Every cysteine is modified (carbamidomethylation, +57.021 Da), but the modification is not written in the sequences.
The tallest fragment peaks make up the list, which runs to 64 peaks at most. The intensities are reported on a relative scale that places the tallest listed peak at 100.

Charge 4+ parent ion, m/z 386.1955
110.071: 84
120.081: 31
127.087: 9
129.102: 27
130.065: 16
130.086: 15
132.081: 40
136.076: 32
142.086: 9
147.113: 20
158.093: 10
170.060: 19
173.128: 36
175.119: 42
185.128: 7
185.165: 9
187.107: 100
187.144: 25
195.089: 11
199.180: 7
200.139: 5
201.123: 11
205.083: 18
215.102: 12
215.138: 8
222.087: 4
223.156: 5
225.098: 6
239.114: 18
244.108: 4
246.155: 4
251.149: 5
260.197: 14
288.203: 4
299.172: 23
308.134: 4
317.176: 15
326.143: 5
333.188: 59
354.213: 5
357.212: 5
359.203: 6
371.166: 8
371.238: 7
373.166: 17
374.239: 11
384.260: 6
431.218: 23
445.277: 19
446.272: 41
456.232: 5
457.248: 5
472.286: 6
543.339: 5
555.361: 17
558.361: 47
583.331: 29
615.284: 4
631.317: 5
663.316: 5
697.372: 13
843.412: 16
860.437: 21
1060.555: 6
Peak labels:
* 175.119 = y1 +R
* 246.155 = y2 +A
* 333.188 = y3 +S
* 446.272 = y4 +I
* 583.331 = y5 +H
* 697.372 = y6 +N
* 860.437 = y7 +Y
* 1060.555 = y9 +SI
* 244.108 = b2 +GW
* 158.093 = y1-NH3
* 843.412 = y7-NH3
* 308.134 = internal THS-H2O
* 326.143 = internal THS
* 110.071 = imm H
* 136.076 = imm Y
Proposed sequence: GWTHSIYNHISAR
Estimated probability: 99%
PTMs: none | Chemical formula: C69H100N22O19 | Calculated monoisotopic mass: 1540.7535 Da | Error: -0.4 ppm | Matched intensity: 33% | Bond coverage: 9 of 12 | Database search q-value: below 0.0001 | Observed mass: 1540.753 Da | Order not fixed by the main ion series: G1-W2, T3-H4, S5-I6

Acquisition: The sample analysed here came from Schistosoma mansoni. Conditions of this sample: material: male head; time: adult, 45 days after mouse infection; sex: male. Digestion was done with trypsin.